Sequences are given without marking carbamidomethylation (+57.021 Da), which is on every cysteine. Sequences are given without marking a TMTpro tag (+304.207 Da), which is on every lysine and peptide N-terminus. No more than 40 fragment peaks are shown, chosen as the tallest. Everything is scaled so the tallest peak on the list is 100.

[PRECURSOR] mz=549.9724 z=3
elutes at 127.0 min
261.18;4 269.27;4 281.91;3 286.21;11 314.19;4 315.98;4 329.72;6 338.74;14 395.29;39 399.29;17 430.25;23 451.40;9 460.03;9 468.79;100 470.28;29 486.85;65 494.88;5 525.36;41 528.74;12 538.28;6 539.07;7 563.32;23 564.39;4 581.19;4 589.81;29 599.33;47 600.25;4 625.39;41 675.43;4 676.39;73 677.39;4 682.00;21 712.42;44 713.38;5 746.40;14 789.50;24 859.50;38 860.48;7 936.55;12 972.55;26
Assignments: 286.21 [y2], 399.29 [y3], 470.28 [y4], 599.33 [y5], 712.42 [y6], 859.50 [y7], 430.25 [y7++], 972.55 [y8], 486.85 [y8++], 563.32 [b3], 676.39 [b4], 338.74 [b4++], 789.50 [b5], 395.29 [b5++], 936.55 [b6], 468.79 [b6++], 525.36 [b7++], 589.81 [b8++], 625.39 [b9++], 682.00 [b10++], 460.03 [b6-H2O++], 564.39 [b3 M+1], 600.25 [y5 M+1], 677.39 [b4 M+1], 713.38 [y6 M+1], 860.48 [y7 M+1]
Top hit: GNSIIM[+15.9949]LEALE[-18.0106]R
Posterior probability: 75%
Other candidates: none close
Neutral mass: 1646.895 Da

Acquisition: Origin (species): Homo sapiens. Sample details: strain: HEK293T; material: cell lysate, soluble fraction after heating; treatment: thermal gradient 42-62 °C (PISA); fraction: 3. The peptides result from digestion with trypsin. The fragmentation method was CID, and the measurements were made on Orbitrap Eclipse. Fragment masses are of low resolution, good to about 0.5 m/z.